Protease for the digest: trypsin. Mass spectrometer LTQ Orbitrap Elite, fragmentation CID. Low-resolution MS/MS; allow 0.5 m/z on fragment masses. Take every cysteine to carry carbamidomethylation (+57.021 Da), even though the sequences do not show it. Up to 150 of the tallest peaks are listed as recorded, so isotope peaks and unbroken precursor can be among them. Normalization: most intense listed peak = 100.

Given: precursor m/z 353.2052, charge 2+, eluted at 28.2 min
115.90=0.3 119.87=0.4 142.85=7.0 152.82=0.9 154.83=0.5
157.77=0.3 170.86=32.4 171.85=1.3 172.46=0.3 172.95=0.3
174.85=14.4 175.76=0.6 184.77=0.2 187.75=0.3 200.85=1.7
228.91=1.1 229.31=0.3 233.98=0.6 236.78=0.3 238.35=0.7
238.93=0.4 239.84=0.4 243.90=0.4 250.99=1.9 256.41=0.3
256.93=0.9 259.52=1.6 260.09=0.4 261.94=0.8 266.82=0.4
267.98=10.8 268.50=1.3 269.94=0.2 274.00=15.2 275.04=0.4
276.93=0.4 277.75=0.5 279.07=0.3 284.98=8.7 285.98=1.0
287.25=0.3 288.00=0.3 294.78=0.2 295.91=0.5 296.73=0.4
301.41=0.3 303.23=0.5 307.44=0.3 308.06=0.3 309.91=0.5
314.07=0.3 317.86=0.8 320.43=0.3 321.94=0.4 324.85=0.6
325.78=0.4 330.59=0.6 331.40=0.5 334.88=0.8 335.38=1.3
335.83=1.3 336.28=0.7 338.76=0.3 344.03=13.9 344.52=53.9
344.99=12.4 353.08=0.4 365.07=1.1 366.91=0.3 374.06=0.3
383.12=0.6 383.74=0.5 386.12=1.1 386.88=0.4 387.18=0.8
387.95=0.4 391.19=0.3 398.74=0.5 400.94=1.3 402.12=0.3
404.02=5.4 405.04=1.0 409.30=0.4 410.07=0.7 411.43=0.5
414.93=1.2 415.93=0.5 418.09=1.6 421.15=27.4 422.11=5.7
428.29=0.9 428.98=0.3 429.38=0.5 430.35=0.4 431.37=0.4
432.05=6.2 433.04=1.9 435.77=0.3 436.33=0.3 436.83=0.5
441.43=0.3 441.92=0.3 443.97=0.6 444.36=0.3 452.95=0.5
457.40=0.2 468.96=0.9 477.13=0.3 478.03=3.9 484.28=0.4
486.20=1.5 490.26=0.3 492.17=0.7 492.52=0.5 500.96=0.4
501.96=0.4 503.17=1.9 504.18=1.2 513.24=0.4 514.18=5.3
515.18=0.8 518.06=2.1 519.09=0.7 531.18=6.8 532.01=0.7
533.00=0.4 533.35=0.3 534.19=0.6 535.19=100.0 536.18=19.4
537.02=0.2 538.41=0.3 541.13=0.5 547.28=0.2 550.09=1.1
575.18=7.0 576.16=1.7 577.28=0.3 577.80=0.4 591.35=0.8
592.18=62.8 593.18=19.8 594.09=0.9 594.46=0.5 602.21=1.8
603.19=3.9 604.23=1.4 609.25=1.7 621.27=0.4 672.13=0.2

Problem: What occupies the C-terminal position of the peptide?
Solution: The residue is arginine (R).

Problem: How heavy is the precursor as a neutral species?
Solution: Taking the proton mass 1.00728 off the m/z and then multiplying by 2 gives 704.396 Da.

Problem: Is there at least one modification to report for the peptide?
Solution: No modifications to list.

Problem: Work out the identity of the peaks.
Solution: 174.85 is y1, 274.00 is y2, 421.15 is y3, 478.03 is y4, 535.19 is y5, 592.18 is y6, 170.86 is b2, 284.98 is b4, 432.05 is b5, 531.18 is b6, 518.06 is y5-17, 575.18 is y6-17, 514.18 is b6-17, 142.85 is a2, 267.98 is y5^2 or b4-17, 344.52 is prec-18^2, 422.11 is y3 isotope, 433.04 is b5 isotope, 515.18 is b6-17 isotope, 519.09 is y5-17 isotope, 532.01 is b6 isotope, 536.18 is y5 isotope, 576.16 is y6-17 isotope, 593.18 is y6 isotope

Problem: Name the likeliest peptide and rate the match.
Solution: LGGGFVR
Confidence in the match: 99%